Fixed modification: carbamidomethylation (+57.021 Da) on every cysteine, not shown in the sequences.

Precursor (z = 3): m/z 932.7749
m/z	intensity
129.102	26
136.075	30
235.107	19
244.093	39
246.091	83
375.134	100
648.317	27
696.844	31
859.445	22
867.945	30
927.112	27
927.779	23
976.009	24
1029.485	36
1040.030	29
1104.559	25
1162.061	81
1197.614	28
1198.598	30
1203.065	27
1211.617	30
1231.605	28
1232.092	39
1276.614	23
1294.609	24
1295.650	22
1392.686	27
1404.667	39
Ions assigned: y1-H2O 129.10 | Imm-Y 136.08 | NE internal 244.09 | b2 246.09 | b3 375.13 | y15-NH3^2 859.45 | y15^2 867.95 | p-NH3^3 927.11 | y18^2 1040.03 | y19^2 1104.56 | y20^2 1162.06 | y21-NH3^2 1203.07 | y21^2 1211.62
Peptide: MNEVDEESKQVSYNVIRDENGNVK - very likely
Modifications: none; Elemental formula: C115H186N34O45S; Theoretical neutral mass: 2795.3032 Da; Mass error: -0.1 ppm; Intensity explained: 56%; Bonds covered: 6 of 23; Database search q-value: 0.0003; Species: Solanum lycopersicum; Order not shown by the fragments: M1-N2, E7-K9, Q10-K24

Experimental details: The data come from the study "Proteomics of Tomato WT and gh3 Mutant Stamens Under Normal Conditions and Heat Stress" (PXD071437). Derived from Solanum lycopersicum. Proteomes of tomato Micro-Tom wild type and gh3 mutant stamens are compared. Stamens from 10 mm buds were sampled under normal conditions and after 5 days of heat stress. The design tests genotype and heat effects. Experimental condition: strain: Micro-Tom; material: stamens from 10 mm floral buds. Protease: trypsin. Acquired on Q Exactive.